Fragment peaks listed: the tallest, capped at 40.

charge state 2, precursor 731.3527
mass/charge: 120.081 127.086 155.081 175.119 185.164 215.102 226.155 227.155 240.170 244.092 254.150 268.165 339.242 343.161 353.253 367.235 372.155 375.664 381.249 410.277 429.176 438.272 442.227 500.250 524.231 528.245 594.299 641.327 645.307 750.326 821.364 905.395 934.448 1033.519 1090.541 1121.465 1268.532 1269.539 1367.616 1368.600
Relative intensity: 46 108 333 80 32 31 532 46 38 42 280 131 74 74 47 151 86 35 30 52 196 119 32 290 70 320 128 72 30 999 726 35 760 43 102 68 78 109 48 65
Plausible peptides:
  (-17.03)-QYPGVLAPETC(+45.99)VR, probability 99%
Calculated monoisotopic mass: 1460.6792 Da
Precursor mass error: +8.0 ppm
Intensity explained: 75%
Backbone bonds with an ion: 8 of 12
Organism: Rattus norvegicus
Residues whose order the peaks leave open: Q1-Y2, P8-E9, T10-V12
Peaks accounted for: 127.086 -> int PG-CO; 155.081 -> int PG; 175.119 -> y1; 254.150 -> int PGV; 367.235 -> int PGVL; 372.155 -> b3; 375.664 -> y6(2+); 381.249 -> int VLAP; 429.176 -> b4; 438.272 -> int PGVLA; 500.250 -> a5; 524.231 -> y4; 528.245 -> b5; 594.299 -> y11(2+); 641.327 -> b6; 750.326 -> y6; 821.364 -> y7; 934.448 -> y8; 1033.519 -> y9; 1090.541 -> y10

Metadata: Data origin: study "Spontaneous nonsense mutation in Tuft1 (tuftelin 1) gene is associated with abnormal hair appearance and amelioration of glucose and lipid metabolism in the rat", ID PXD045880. The sample originates from Rattus norvegicus. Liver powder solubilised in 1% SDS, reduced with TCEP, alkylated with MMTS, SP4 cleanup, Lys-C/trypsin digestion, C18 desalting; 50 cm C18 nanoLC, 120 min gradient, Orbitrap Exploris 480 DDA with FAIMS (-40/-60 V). Conditions of this sample: strain: BXH6 recombinant inbred; material: liver; genotype: wild type. Peptides were produced with trypsin as the protease. MS/MS on Orbitrap Exploris 480, fragmentation by HCD.